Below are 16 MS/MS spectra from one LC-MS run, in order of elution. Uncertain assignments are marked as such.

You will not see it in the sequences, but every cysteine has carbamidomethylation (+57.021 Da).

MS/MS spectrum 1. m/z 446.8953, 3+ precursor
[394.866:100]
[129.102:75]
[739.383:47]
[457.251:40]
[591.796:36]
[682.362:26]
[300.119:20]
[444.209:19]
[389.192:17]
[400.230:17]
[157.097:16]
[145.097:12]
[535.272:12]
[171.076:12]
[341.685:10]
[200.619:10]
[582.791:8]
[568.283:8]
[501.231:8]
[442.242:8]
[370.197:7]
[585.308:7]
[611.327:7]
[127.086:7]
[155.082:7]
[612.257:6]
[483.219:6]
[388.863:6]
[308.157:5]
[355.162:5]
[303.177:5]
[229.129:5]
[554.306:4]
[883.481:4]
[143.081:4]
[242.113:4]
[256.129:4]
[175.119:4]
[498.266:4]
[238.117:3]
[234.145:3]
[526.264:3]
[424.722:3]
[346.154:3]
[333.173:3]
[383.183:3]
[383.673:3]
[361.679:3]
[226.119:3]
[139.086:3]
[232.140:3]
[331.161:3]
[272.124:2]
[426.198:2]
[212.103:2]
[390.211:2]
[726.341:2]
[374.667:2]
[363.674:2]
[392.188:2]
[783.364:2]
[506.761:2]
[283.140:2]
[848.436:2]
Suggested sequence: unknown

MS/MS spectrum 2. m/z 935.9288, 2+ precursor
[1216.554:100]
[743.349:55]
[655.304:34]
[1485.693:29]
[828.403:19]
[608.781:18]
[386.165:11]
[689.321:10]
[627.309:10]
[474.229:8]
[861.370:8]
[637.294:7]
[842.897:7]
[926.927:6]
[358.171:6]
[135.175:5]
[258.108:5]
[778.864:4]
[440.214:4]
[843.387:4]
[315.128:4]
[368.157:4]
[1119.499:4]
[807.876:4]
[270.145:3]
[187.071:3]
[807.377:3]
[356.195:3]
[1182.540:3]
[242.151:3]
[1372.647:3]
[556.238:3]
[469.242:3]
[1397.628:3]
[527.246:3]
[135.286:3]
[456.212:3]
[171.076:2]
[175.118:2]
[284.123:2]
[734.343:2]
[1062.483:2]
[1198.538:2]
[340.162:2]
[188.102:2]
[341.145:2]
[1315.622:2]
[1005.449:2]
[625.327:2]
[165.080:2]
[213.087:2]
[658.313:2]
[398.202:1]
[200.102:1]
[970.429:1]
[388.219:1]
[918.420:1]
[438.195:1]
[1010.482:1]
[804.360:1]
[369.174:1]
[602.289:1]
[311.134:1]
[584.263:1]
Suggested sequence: GEAGAP(+15.99)GVP(+15.99)GGKGDSGAP(+15.99)GER (medium, 75%)
Assigned peaks: 1216.554 -> y13; 743.349 -> y16(2+); 655.304 -> b8; 1485.693 -> y16; 608.781 -> y13(2+); 386.165 -> b5; 689.321 -> y7; 627.309 -> a8; 474.229 -> y4; 861.370 -> y9; 637.294 -> b8-H2O; 842.897 -> y19(2+); 926.927 -> p-H2O(2+); 358.171 -> a5; 258.108 -> b3; 778.864 -> y17(2+); 440.214 -> P(+15.99)GVP(+15.99)G internal; 315.128 -> b4; 368.157 -> b5-H2O; 807.876 -> y18(2+) isotope; 270.145 -> P(+15.99)GV internal; 187.071 -> b2; 807.377 -> y18(2+); 356.195 -> P(+15.99)GGK internal; 1182.540 -> b14; 1372.647 -> y15; 556.238 -> b7; 1397.628 -> b17; 171.076 -> P(+15.99)G internal; 175.118 -> y1; 734.343 -> y16-H2O(2+); 1198.538 -> y13-H2O; 1315.622 -> y14; 658.313 -> y14(2+); 200.102 -> AGA internal; 1010.482 -> b12; 602.289 -> y6

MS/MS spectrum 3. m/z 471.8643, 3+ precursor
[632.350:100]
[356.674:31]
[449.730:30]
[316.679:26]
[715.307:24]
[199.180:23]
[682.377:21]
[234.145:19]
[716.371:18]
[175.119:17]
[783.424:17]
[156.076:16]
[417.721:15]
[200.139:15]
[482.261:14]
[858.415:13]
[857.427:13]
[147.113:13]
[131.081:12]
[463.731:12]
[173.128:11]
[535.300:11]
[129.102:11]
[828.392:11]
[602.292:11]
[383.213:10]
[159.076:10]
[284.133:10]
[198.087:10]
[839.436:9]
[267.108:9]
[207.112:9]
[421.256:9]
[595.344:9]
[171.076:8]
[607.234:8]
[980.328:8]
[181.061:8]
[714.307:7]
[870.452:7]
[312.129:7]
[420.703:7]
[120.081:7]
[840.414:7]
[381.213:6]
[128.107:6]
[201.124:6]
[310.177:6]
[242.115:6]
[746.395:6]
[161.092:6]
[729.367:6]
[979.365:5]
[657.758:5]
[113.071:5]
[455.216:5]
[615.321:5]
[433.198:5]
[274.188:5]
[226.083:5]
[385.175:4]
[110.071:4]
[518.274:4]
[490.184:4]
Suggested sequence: VTSFCDHMSN(+0.98)SK (medium, 65%)
Assigned peaks: 234.145 -> y2; 147.113 -> y1; 173.128 -> a2; 129.102 -> y1-H2O; 607.234 -> y10(2+); 120.081 -> Imm-F; 201.124 -> b2; 979.365 -> y8; 657.758 -> y11(2+); 110.071 -> Imm-H; 490.184 -> y8(2+)

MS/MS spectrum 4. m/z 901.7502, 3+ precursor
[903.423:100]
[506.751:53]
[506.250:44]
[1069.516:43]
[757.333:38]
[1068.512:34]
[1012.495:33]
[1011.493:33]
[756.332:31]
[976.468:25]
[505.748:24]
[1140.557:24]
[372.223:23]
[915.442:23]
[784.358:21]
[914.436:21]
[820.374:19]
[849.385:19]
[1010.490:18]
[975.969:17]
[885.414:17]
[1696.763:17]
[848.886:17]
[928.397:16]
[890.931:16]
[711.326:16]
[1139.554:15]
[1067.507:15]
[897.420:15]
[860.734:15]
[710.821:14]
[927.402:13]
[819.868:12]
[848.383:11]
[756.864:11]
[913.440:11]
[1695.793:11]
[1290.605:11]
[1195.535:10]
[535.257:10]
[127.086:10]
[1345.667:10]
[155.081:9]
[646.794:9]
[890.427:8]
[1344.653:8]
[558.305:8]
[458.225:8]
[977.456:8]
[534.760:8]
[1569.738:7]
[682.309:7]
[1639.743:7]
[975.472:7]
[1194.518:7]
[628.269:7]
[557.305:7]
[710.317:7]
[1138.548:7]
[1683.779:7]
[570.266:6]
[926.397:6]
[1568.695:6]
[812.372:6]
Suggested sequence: GAP(+15.99)GDRGEP(+15.99)GPP(+15.99)GPAGFAGPP(+15.99)GADGQPGAK (very low, 35%)
Assigned peaks: 756.332 -> b8; 505.748 -> y11(2+); 372.223 -> y4; 1010.490 -> y11; 1067.507 -> y12; 913.440 -> y10; 557.305 -> y6; 1138.548 -> y13; 570.266 -> b6; 926.397 -> b10

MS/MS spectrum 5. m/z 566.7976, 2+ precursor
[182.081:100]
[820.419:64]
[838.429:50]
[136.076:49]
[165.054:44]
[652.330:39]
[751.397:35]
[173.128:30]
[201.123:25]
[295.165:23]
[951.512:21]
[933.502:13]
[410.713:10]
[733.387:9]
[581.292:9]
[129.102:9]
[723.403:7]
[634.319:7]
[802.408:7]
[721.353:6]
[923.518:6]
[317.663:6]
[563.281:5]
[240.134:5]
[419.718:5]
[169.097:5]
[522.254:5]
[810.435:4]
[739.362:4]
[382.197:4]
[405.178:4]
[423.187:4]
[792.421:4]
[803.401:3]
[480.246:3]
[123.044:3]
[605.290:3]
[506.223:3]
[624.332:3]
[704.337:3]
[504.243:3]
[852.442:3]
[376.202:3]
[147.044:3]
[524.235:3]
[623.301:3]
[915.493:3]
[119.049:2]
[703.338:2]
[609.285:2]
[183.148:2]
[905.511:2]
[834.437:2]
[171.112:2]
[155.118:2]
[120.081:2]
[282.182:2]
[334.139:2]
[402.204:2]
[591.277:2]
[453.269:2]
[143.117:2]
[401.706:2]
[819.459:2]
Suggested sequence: KTSYTAVSLY (high, 99%)
Assigned peaks: 182.081 -> y1; 820.419 -> b8-H2O; 838.429 -> b8; 136.076 -> Imm-Y; 652.330 -> b6; 751.397 -> b7; 173.128 -> SL-CO internal; 201.123 -> SL internal; 295.165 -> y2; 951.512 -> b9; 933.502 -> b9-H2O; 410.713 -> b8-H2O(2+); 733.387 -> b7-H2O; 581.292 -> b5; 723.403 -> a7; 634.319 -> b6-H2O; 923.518 -> a9; 317.663 -> b6-H2O(2+); 563.281 -> b5-H2O; 419.718 -> b8(2+); 810.435 -> a8; 382.197 -> y3; 423.187 -> SYTA internal; 480.246 -> b4; 624.332 -> a6; 376.202 -> b7(2+); 171.112 -> AV internal; 143.117 -> AV-CO internal

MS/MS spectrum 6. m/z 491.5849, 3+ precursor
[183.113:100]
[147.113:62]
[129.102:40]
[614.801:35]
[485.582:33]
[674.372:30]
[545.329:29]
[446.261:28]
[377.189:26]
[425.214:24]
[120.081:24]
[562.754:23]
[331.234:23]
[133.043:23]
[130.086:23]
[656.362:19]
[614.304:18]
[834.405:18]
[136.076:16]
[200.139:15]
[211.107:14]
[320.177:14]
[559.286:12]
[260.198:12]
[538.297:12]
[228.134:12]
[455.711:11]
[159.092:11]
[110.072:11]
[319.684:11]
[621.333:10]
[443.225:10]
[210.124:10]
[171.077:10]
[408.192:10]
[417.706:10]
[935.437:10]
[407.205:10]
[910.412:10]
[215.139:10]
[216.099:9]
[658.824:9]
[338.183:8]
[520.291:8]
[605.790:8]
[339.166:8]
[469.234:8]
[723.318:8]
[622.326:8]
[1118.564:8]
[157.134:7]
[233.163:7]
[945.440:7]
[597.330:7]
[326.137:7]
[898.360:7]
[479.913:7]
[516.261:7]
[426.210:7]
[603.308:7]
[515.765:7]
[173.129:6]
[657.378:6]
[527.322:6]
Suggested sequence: QVQS(-18.01)LTCEVDALK (medium, 80%); alternatively QVQSLT(-18.01)CEVDALK (very low, 5%)
Same sequence; the site is what is uncertain.
Assigned peaks (best match): 183.113 -> S(-18.01)L internal; 147.113 -> y1; 129.102 -> y1-H2O; 614.801 -> y11-NH3(2+); 485.582 -> p-H2O(3+); 674.372 -> y6; 545.329 -> y5; 446.261 -> y4; 425.214 -> b4; 331.234 -> y3; 133.043 -> Imm-C(cam); 130.086 -> y1-NH3; 656.362 -> y6-H2O; 614.304 -> y11-H2O(2+); 834.405 -> y7; 200.139 -> a2; 211.107 -> b2-NH3; 559.286 -> y10(2+); 260.198 -> y2; 538.297 -> b5; 228.134 -> b2; 621.333 -> b6-H2O; 210.124 -> b2-H2O; 408.192 -> b4-NH3; 417.706 -> y7(2+); 407.205 -> b4-H2O; 910.412 -> b8-H2O; 215.139 -> LT internal; 338.183 -> b3-H2O; 520.291 -> b5-H2O; 339.166 -> b3-NH3; 516.261 -> y9-NH3(2+); 515.765 -> y9-H2O(2+); 527.322 -> y5-H2O

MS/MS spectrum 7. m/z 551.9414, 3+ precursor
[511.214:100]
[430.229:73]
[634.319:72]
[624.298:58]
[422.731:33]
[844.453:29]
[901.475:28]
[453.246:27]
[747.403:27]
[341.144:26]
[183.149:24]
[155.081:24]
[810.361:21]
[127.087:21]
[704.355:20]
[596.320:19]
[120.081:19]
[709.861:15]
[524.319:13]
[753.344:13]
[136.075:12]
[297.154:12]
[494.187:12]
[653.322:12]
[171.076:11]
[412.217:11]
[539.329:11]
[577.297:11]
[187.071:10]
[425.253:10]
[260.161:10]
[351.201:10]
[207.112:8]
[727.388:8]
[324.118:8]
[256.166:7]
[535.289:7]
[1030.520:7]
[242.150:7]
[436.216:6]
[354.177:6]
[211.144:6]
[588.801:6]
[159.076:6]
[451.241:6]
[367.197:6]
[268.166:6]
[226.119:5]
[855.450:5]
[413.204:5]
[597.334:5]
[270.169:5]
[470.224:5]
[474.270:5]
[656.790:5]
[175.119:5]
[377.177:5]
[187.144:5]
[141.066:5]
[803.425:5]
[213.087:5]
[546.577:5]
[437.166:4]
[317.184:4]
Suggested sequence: GEAGPTGPMGAMGPLGPR isolated at M+1 (low, 50%)
Assigned peaks: 539.329 -> y5; 187.071 -> b2; 425.253 -> y4-NH3; 727.388 -> y7; 159.076 -> a2; 855.450 -> y9; 270.169 -> y5(2+); 175.119 -> y1

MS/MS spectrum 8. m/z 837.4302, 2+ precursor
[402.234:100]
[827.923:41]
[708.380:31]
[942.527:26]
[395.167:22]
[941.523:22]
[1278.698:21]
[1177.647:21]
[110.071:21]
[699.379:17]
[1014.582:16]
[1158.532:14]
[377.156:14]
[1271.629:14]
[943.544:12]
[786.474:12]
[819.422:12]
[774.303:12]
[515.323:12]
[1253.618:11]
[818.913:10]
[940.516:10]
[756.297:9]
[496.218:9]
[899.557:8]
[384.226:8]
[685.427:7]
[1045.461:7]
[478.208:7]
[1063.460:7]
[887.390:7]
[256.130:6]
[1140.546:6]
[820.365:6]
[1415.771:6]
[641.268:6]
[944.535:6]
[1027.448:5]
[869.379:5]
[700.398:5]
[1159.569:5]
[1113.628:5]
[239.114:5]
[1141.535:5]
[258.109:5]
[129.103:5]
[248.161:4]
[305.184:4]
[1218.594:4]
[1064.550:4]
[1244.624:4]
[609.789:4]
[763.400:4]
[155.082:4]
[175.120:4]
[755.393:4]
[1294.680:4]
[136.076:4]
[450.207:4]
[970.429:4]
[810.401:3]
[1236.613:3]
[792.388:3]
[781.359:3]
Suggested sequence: EQHTYDITGLLPGTK isolated at M+1 (high, 99%)
Assigned peaks: 402.234 -> y4; 827.923 -> p-H2O(2+); 708.380 -> y13(2+); 395.167 -> b3; 1278.698 -> y12; 1177.647 -> y11; 110.071 -> Imm-H; 699.379 -> y13-H2O(2+); 1014.582 -> y10; 1158.532 -> b10; 377.156 -> b3-H2O; 1271.629 -> b11; 786.474 -> y8; 774.303 -> b6; 515.323 -> y5; 1253.618 -> b11-H2O; 756.297 -> b6-H2O; 496.218 -> b4; 899.557 -> y9; 384.226 -> y4-H2O; 685.427 -> y7; 1045.461 -> b9; 478.208 -> b4-H2O; 887.390 -> b7; 256.130 -> PGT internal; 1140.546 -> b10-H2O; 1415.771 -> y13; 641.268 -> b5-H2O; 1027.448 -> b9-H2O; 869.379 -> b7-H2O; 239.114 -> HT internal; 258.109 -> b2; 129.103 -> y1-H2O; 248.161 -> y2; 305.184 -> y3; 763.400 -> y14-H2O(2+); 155.082 -> PG internal; 136.076 -> Imm-Y; 970.429 -> b8-H2O

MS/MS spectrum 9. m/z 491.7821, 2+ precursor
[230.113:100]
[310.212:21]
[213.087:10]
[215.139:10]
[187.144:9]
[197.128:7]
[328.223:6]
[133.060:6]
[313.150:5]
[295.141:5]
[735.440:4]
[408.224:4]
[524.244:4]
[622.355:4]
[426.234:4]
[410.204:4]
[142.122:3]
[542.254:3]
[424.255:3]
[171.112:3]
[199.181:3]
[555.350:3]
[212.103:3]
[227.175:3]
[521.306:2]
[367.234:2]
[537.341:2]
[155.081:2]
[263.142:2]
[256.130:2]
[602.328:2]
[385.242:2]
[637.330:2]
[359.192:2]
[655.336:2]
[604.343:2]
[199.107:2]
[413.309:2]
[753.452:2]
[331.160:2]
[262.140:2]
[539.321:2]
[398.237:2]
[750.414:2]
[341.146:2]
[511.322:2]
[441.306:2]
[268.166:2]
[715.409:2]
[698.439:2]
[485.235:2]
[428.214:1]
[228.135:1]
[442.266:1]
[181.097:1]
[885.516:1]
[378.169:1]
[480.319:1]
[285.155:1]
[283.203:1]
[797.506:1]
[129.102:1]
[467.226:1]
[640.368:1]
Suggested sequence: LTLLGGPTPN (high, 99%)
Assigned peaks: 230.113 -> y2; 310.212 -> b3-H2O; 213.087 -> y2-NH3; 215.139 -> b2; 187.144 -> a2; 197.128 -> b2-H2O; 328.223 -> b3; 133.060 -> y1; 313.150 -> y3-H2O; 735.440 -> b8-H2O; 524.244 -> y6-H2O; 410.204 -> y4-H2O; 542.254 -> y6; 171.112 -> LG internal; 199.181 -> LL-CO internal; 555.350 -> b6; 212.103 -> y2-H2O; 227.175 -> LL internal; 537.341 -> b6-H2O; 155.081 -> GP internal; 256.130 -> GPT internal; 385.242 -> TLLG internal; 637.330 -> y7-H2O; 655.336 -> y7; 199.107 -> PT internal; 413.309 -> a4; 753.452 -> b8; 331.160 -> y3; 750.414 -> y8-H2O; 441.306 -> b4; 485.235 -> y5; 428.214 -> y4; 228.135 -> LGG internal; 181.097 -> PT-H2O internal; 480.319 -> b5-H2O; 467.226 -> y5-H2O

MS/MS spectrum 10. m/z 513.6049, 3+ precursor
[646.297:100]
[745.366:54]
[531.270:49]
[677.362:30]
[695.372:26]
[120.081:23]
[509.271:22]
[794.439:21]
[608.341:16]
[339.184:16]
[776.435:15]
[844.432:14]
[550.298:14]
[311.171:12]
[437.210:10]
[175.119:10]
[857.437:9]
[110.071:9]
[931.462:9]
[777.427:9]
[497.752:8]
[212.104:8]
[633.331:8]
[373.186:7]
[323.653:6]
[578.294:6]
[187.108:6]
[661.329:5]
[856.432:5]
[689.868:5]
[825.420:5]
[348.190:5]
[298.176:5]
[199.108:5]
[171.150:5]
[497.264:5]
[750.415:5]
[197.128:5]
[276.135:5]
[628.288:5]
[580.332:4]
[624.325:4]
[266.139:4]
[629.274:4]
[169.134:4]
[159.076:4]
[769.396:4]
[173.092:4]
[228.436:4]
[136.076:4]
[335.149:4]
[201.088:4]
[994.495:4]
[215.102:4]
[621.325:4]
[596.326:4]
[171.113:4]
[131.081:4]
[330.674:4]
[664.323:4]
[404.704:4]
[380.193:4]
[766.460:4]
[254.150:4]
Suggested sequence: VPTPNVSVVDLT(-18.01)CR (fairly high, 85%)
Assigned peaks: 646.297 -> y5; 745.366 -> y6; 531.270 -> y4; 677.362 -> b7-H2O; 695.372 -> b7; 509.271 -> b5; 794.439 -> b8; 608.341 -> b6; 776.435 -> b8-H2O; 844.432 -> y7; 311.171 -> PNV internal; 175.119 -> y1; 931.462 -> y8; 212.104 -> PN internal; 373.186 -> y6(2+); 323.653 -> y5(2+); 187.108 -> VS internal; 298.176 -> b3; 199.108 -> PT internal; 197.128 -> b2; 628.288 -> y5-H2O; 266.139 -> y4(2+); 629.274 -> y5-NH3; 169.134 -> a2; 335.149 -> y2; 215.102 -> VD internal; 171.113 -> PT-CO internal

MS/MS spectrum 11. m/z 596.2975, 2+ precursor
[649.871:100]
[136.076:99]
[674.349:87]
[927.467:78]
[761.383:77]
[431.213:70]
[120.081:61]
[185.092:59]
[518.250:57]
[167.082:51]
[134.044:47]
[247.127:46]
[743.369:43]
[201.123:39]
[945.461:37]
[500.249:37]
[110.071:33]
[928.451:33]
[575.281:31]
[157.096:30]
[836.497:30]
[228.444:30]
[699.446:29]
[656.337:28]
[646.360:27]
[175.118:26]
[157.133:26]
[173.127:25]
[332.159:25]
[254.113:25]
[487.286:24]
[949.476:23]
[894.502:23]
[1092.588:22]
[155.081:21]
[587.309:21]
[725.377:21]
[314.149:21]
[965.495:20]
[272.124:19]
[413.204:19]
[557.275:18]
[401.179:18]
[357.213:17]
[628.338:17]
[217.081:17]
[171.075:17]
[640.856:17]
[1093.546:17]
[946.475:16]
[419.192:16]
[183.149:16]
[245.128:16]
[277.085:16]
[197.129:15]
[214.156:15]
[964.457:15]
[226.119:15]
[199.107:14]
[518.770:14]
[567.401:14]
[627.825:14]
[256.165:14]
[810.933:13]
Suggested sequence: SPFSVGVSPSLD (high, 99%)
Assigned peaks: 674.349 -> b7; 761.383 -> b8; 431.213 -> y4; 120.081 -> Imm-F; 185.092 -> b2; 518.250 -> y5; 167.082 -> b2-H2O; 134.044 -> y1; 247.127 -> y2; 743.369 -> b8-H2O; 201.123 -> SL internal; 945.461 -> b10; 500.249 -> b5-H2O; 575.281 -> b6; 157.096 -> a2; 656.337 -> b7-H2O; 173.127 -> SL-CO internal; 332.159 -> b3; 254.113 -> SPS-H2O internal; 314.149 -> b3-H2O; 272.124 -> SPS internal; 413.204 -> y4-H2O; 557.275 -> b6-H2O; 401.179 -> b4-H2O; 419.192 -> b4; 245.128 -> PF internal; 256.165 -> VGV internal

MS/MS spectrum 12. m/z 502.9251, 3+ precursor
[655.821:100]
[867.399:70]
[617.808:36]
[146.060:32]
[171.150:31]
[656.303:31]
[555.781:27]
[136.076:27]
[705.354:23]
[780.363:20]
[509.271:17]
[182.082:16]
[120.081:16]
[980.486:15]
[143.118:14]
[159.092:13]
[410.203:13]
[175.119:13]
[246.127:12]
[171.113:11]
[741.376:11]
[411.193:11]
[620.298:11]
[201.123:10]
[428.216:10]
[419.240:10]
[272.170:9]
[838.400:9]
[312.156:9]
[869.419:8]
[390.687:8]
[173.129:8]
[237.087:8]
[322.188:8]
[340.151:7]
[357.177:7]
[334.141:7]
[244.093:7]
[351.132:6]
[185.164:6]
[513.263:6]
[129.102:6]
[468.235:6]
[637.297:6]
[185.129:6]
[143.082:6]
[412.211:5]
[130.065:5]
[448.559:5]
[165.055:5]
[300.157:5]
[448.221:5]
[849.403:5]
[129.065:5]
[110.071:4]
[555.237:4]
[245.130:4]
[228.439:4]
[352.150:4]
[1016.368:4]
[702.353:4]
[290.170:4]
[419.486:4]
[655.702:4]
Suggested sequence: QDIAVISDT(-18.01)YFPR (low, 55%); alternatively QDIAVISD(-18.01)TYFPR (very low, 30%)
Same sequence; the site is what is uncertain.
Assigned peaks (best match): 867.399 -> y7; 136.076 -> Imm-Y; 780.363 -> y6; 509.271 -> b5-H2O; 120.081 -> Imm-F; 980.486 -> y8; 410.203 -> b4-H2O; 175.119 -> y1; 428.216 -> b4; 419.240 -> y3; 272.170 -> y2; 390.687 -> y6(2+); 340.151 -> b3-NH3; 357.177 -> b3; 244.093 -> b2; 300.157 -> DIA internal

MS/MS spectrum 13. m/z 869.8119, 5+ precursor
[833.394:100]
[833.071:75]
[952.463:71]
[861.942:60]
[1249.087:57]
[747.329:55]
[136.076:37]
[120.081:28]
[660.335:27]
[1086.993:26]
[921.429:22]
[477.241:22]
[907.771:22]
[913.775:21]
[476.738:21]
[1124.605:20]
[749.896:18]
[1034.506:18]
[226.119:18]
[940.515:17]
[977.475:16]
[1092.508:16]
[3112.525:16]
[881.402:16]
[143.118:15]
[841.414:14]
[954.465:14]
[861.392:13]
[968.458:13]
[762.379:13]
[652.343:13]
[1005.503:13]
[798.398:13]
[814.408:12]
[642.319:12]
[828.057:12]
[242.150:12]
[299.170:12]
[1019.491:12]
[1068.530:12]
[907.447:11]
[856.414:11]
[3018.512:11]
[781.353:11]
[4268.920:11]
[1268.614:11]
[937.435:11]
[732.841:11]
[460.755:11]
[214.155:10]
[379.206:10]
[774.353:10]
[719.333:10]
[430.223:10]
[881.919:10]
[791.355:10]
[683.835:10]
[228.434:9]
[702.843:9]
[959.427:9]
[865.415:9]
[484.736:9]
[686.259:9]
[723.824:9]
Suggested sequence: TPFVTNPGYDTEN(+0.98)GIQLPGTSHQQPSVGQQMIFEEHGFR (very low, 35%); alternatively TPFVTNPGYDTENGIQLPGTSHQQPSVGQQMIFEEHGFR isolated at M+1 (very low, 15%)
Assigned peaks (best match): 833.071 -> y22(3+); 1249.087 -> y22(2+); 136.076 -> Imm-Y; 120.081 -> Imm-F; 660.335 -> b6; 921.429 -> y7; 1034.506 -> y8; 977.475 -> b9; 1092.508 -> b10; 814.408 -> b8; 642.319 -> b6-H2O; 299.170 -> GIQ internal; 379.206 -> y3; 774.353 -> y6

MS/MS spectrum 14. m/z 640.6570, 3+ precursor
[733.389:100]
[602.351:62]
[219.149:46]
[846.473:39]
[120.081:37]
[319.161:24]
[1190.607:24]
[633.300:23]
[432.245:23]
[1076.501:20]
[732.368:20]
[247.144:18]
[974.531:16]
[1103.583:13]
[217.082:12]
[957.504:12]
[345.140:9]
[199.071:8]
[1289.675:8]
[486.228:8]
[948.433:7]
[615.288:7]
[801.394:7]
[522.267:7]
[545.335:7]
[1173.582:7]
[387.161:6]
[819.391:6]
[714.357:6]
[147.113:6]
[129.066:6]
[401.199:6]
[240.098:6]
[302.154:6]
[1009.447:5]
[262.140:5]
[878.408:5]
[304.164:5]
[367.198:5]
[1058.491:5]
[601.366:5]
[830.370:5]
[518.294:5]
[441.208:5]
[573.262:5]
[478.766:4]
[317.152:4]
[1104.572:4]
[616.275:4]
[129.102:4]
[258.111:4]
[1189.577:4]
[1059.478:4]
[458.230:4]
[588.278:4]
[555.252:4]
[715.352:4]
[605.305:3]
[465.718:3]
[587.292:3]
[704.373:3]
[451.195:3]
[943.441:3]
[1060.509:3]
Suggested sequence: no reliable match

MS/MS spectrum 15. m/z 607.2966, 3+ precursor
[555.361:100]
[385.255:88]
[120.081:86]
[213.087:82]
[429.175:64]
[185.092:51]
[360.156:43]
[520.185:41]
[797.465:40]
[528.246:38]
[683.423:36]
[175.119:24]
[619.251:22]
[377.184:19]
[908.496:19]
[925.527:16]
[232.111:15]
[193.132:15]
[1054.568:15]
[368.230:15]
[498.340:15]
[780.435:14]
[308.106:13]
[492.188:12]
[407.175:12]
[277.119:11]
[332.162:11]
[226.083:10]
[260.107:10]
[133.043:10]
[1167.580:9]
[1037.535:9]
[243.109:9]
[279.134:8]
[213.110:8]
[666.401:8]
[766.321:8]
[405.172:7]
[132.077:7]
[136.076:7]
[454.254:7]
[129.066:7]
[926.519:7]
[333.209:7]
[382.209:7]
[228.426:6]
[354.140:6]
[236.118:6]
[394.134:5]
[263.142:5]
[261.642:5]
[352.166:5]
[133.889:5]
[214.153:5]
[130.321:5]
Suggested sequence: (+26.02)-DAFCVFEQNQGLPLR (fairly high, 90%)
Assigned peaks: 555.361 -> y5; 385.255 -> y3; 120.081 -> Imm-F; 213.087 -> b2; 185.092 -> a2; 360.156 -> b3; 520.185 -> b4; 797.465 -> y7; 683.423 -> y6; 175.119 -> y1; 619.251 -> b5; 908.496 -> y8-NH3; 925.527 -> y8; 232.111 -> CV-CO internal; 193.132 -> y3(2+); 1054.568 -> y9; 368.230 -> y3-NH3; 498.340 -> y4; 780.435 -> y7-NH3; 308.106 -> FC internal; 492.188 -> a4; 407.175 -> FCV internal; 277.119 -> FE internal; 332.162 -> a3; 260.107 -> CV internal; 133.043 -> Imm-C(cam); 1037.535 -> y9-NH3; 243.109 -> QN internal; 666.401 -> y6-NH3; 766.321 -> b6

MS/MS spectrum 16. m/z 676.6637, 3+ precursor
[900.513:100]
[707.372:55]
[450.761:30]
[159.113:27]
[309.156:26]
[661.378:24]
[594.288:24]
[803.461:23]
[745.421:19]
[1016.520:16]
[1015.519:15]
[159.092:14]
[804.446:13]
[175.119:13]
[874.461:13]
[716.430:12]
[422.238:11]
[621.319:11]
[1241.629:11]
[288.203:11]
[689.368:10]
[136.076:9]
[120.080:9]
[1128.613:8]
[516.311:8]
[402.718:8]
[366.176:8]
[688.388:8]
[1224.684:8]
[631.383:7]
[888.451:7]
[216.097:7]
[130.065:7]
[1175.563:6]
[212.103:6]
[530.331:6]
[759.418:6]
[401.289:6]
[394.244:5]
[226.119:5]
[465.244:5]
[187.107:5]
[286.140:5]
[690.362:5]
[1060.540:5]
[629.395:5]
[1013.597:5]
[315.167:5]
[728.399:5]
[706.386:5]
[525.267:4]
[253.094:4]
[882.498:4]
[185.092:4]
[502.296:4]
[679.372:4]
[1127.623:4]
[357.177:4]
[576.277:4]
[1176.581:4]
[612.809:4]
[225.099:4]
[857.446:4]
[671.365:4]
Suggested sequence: SVN(+0.98)GLAFYDWENTELIR (medium, 80%); alternatively SVNGLAFYDWENTELIR isolated at M+1 (very low, 10%)
A deamidated peptide is hard to tell from a heavier isotope of the unmodified one.
Assigned peaks (best match): 159.113 -> a2; 745.421 -> y6; 159.092 -> Imm-W; 175.119 -> y1; 874.461 -> y7; 288.203 -> y2; 136.076 -> Imm-Y; 120.080 -> Imm-F; 631.383 -> y5; 1175.563 -> y9; 530.331 -> y4; 401.289 -> y3; 187.107 -> b2; 286.140 -> N(+0.98)GL internal; 1060.540 -> y8; 728.399 -> y6-NH3; 525.267 -> b6-H2O; 357.177 -> N(+0.98)GLA internal; 857.446 -> y7-NH3

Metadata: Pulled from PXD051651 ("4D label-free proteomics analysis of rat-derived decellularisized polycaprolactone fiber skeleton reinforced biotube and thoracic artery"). Sample from Rattus norvegicus. The study profiles the proteins in two decellularized rat-derived scaffolds to judge their capacity to induce vascular regeneration as vascular grafts. It compares a decellularized polycaprolactone fiber skeleton reinforced biotube with decellularized thoracic artery using label-free proteomics. Recorded for this sample: material: decellularized polycaprolactone fiber reinforced biotube. The peptides result from digestion with trypsin. Fragmentation: HCD; instrument: Orbitrap Fusion.